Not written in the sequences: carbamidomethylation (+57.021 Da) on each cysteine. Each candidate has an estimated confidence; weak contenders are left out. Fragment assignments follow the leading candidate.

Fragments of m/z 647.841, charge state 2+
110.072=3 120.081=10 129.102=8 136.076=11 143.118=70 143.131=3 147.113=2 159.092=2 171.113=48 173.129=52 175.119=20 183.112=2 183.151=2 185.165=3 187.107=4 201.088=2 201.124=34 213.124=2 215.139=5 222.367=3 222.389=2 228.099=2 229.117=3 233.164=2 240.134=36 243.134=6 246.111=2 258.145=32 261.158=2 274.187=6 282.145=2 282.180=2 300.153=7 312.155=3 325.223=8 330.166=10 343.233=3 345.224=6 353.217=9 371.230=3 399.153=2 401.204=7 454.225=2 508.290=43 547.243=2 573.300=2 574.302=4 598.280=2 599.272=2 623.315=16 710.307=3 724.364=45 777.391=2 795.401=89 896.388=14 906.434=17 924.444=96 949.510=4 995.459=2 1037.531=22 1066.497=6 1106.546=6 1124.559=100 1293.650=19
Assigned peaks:
175.12 y1 +R
274.19 y2 +V
345.22 y3 +A
508.29 y4 +Y
623.32 y5 +D
724.36 y6 +T
795.40 y7 +A
924.44 y8 +E
1037.53 y9 +L
1124.56 y10 +S
171.11 b2 +AV
258.15 b3 +S
371.23 b4 +L
777.39 y7-H2O
906.43 y8-H2O
1106.55 y10-H2O
240.13 b3-H2O
353.22 b4-H2O
143.12 a2
343.23 a4
173.13 int. SL-CO
183.11 int. SL-H2O
187.11 int. VS
201.09 int. EA
201.12 int. SL
215.14 int. LE-CO
243.13 int. LE
312.16 int. SLE-H2O
330.17 int. SLE
401.20 int. SLEA
136.08 imm Y
Ranking:
#1 AVSLEATDYAVR - good
Share of listed intensity explained: 86%
Backbone bonds with an ion: 10 of 11
Neutral mass: 1293.667 Da
Order taken from the database: A1-V2

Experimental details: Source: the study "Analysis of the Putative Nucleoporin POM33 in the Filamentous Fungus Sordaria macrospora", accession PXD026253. Taxonomy: Sordaria macrospora. Mycelium grown 3 d in liquid BMM; anti-TagRFP-T immunoprecipitation on Protein G Dynabeads; SDS-PAGE, lanes cut into 4 pieces, tryptic in-gel digestion, C18 StageTips; nanoLC C18 94 min gradient, Q Exactive HF, top10 HCD DDA; MaxQuant LFQ. Recorded for this sample: material: mycelium; medium: biomalt maize medium (BMM), liquid; time: 3 days growth; extract: anti-TagRFP-T pulldown, in-gel tryptic digest. Proteolysis: trypsin. For these measurements the instrument was Q Exactive HF. Fragment m/z values are singly charged equivalents where a charge could be assigned, and as recorded otherwise.